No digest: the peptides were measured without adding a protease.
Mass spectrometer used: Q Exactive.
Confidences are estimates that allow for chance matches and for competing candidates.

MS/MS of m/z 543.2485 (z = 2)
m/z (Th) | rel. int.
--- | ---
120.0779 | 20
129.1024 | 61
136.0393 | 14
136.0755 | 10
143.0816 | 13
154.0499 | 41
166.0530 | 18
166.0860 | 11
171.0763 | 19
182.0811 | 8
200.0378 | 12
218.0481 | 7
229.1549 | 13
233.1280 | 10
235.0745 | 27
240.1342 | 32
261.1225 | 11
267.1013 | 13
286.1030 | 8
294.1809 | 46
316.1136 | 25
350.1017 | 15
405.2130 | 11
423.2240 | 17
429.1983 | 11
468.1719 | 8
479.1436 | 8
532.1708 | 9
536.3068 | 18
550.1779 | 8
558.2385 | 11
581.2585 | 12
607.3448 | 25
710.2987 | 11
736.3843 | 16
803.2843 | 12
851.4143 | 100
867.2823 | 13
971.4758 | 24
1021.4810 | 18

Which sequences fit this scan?
SM(+15.99)DEALEKF
Probability correct: 0.99
Other candidates: none

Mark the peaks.
y7: 851.4143
y2: 294.1809
b2: 235.0745
internal-DEA: 316.1136
y5: 607.3448
b2-CH4SO: 171.0763
y4: 536.3068
y3: 423.2240
y6: 736.3843
b3: 350.1017
internal-DEAL: 429.1983
y3-H2O: 405.2130
y1: 166.0860
b5-H2O: 532.1708
b5: 550.1779
b3-CH4SO: 286.1030
b4: 479.1436

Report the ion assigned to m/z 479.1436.
What appears at m/z 479.1436 is b4, namely the first 4 residues (SMDE), charge 1+.

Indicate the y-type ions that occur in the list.
y1, y2, y3, y4, y5, y6 and y7.

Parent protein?
B-cell scaffold protein with ankyrin repeats (BANK1, Q8NDB2), residues 693 to 701.

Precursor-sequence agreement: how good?
Compared with the calculated m/z (543.2446), the error amounts to +7.2 ppm.